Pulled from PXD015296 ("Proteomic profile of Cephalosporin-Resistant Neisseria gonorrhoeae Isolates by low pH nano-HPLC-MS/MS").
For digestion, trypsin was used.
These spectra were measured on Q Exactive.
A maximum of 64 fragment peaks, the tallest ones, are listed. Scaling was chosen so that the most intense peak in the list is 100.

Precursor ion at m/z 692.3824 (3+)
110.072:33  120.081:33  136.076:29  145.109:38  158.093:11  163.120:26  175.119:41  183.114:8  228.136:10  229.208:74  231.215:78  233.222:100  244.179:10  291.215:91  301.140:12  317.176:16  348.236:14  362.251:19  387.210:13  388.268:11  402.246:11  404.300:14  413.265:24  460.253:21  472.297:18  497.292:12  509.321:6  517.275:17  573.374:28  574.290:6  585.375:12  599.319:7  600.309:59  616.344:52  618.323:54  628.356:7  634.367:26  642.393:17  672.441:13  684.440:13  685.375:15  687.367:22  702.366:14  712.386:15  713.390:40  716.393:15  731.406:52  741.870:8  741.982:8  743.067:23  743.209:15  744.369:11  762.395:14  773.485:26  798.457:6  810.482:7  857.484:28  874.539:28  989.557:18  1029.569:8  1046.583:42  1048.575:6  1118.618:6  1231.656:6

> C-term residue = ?
Arginine, R.

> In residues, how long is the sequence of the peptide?
It has 19 residues.

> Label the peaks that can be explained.
175.12 → y1
573.37 → y5
672.44 → y6
773.49 → y7
874.54 → y8
989.56 → y9
1046.58 → y10
1231.66 → y12
616.34 → y12^2+
244.18 → b1
460.25 → b3
517.28 → b4
618.32 → b5
731.41 → b6
1029.57 → b9
158.09 → y1-NH3
600.31 → b5-H2O
713.39 → b6-H2O
145.11 → tag ion

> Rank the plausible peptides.
(+144.10)-VSEGTLLNAGDTTVLATIR (confidence 90%)

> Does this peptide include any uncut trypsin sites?
No site was missed.

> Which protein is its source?
Membrane fusion protein MtrC (mtrC, P43505), residues 196 to 214 (not unique: other genes encoding it, 1).

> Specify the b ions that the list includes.
b1, b3, b4, b5, b6 and b9.

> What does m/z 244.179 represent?
m/z 244.179 = b1; the first residue (V), charge 1+.